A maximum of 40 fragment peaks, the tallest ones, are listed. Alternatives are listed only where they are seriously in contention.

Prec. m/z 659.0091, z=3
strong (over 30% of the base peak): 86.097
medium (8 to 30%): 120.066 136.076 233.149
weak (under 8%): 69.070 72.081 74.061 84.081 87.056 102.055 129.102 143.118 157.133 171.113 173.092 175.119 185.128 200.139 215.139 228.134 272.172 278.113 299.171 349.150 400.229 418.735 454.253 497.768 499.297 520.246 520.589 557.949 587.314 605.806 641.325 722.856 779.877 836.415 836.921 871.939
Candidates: {"KLVHGETAASTDAYNLAIT": 0.99}
PTMs: none
Calculated monoisotopic mass: 1974.0058 Da
Precursor mass error: -0.2 ppm
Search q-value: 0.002
Precursor neutral mass: 1974.005 Da
Termini: one end was not made by the enzyme
Order taken from the database: K1-A8, T11-D12
Interpreted peaks:
m/z 86.097: imm(L/I)
m/z 233.149: y2
m/z 120.066: y1
m/z 136.076: imm(Y)
m/z 641.325: b13++
m/z 779.877: b15++
m/z 74.061: imm(T)
m/z 278.113: internal YN
m/z 87.056: imm(N)
m/z 185.128: internal LA
m/z 72.081: imm(V)
m/z 157.133: internal LA-CO
m/z 102.055: y1-H2O
m/z 215.139: y2-H2O
m/z 454.253: b9++
m/z 722.856: b14++
m/z 605.806: b12++
m/z 228.134: internal NL
m/z 299.171: internal NLA
m/z 836.921: b16++ isotope
m/z 418.735: b8++
m/z 84.081: imm(K-NH3)
m/z 497.768: b10++
m/z 349.150: internal AYN
m/z 173.092: internal TA
m/z 836.415: b16++
m/z 871.939: b17++
m/z 200.139: internal NL-CO

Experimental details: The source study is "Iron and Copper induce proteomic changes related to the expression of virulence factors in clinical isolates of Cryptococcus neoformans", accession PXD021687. The biological source of the sample is Cryptococcus neoformans VNI. Experimental condition: strain: clinical isolate 2807 (VNI); material: cytoplasmic protein extract of yeast cells; medium: minimal medium. The protease here was trypsin. The peptides were measured on Q Exactive HF.